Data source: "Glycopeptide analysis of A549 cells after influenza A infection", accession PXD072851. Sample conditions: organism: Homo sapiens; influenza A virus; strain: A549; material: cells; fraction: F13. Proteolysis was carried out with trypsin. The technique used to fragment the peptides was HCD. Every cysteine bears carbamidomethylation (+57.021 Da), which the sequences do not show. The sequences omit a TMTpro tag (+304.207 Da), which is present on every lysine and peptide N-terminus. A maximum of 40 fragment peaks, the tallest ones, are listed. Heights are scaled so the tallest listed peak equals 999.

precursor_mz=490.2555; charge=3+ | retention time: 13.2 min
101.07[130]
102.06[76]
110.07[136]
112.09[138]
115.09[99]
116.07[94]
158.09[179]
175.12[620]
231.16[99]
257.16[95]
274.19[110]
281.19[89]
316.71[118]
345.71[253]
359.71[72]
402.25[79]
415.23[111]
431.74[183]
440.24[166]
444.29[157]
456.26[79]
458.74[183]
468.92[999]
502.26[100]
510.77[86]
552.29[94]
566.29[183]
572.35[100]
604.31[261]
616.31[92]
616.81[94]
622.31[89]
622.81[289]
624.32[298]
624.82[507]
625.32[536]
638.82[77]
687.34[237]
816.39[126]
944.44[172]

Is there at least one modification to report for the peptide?
Yes, this peptide carries oxidation on M4.

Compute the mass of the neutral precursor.
Result 1467.745 Da; calc: (m/z − 1.00728) × 3.

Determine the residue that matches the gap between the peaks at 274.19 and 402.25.
The difference is 128.06, which corresponds to glutamine (Q), residue mass 128.06.

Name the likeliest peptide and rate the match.
1) RQEM(+15.99)DSQVR [secure]

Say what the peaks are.
immonium Q: 101.07
immonium E: 102.06
immonium R-NH3: 112.09
y1-NH3: 158.09
y1: 175.12
b1^2: 231.16
y2-NH3: 257.16
y2: 274.19
b3^2: 359.71
y3: 402.25
p-CH4SO^3: 468.92
b2-NH3: 572.35
y5: 604.31
b8-H2O^2: 638.82
y6-CH4SO: 687.34
y7-CH4SO: 816.39
y8-CH4SO: 944.44

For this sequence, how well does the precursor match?
Theoretical m/z = 490.2548, thus error = +1.5 ppm.

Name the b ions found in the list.
b1 and b3.

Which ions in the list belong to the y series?
y1, y2, y3 and y5.

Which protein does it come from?
Huntingtin-interacting protein 1 (HIP1, O00291, Homo sapiens), residues 978 to 986.